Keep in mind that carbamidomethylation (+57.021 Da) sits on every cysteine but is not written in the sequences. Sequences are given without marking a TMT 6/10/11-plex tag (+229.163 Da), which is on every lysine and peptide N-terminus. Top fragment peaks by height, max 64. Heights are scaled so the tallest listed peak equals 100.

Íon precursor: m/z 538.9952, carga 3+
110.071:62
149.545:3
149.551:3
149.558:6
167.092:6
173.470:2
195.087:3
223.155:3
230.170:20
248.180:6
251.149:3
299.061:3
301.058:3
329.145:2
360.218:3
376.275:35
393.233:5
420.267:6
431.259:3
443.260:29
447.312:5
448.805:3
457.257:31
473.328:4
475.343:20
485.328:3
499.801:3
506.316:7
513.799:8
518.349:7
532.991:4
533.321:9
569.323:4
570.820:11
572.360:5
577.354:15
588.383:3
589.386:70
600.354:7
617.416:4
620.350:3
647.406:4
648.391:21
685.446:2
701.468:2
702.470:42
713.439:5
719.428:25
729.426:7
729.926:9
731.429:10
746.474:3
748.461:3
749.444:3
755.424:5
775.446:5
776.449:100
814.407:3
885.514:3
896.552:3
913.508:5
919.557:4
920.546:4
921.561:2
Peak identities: 110.071 = immonium H, 167.092 = internal-GH-CO, 195.087 = internal-GH, 223.155 = internal-HL-CO, 230.170 = intact tag, 251.149 = internal-HL, 376.275 = y1, 393.233 = b1, 420.267 = y5++, 457.257 = b7++, 475.343 = y2, 506.316 = b2, 513.799 = b8++, 532.991 = p-H2O+++, 533.321 = p-NH3+++, 570.820 = b9++, 572.360 = y3-NH3, 577.354 = b3, 589.386 = y3, 620.350 = b10++, 648.391 = b4, 685.446 = y4-NH3, 702.470 = y4, 719.428 = b5, 776.449 = b6, 885.514 = a7, 896.552 = y6, 913.508 = b7
Matches:
1. YLAAAGHLNVK - very strong, 99%
Mods: only the fixed ones
Precursor error: -1.3 ppm
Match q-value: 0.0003
Protein match: Target of rapamycin complex subunit LST8 (CTHT_0062750, G0SE76)
Location: 46-56

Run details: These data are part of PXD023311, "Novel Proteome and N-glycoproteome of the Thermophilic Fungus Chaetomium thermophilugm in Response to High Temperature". Biological source: Thermochaetoides thermophila. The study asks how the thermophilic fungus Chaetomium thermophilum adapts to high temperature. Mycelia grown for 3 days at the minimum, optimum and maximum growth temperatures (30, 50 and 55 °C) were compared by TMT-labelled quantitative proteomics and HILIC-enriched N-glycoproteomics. Sample conditions: strain: CGMCC 3.17990; material: mycelium; medium: CCM medium; time: 3 days growth; temperature: 30, 50 and 55 °C mixed in one TMT set; fraction: 8. Digestion protease: trypsin. Run on Q Exactive Plus, fragmented with HCD.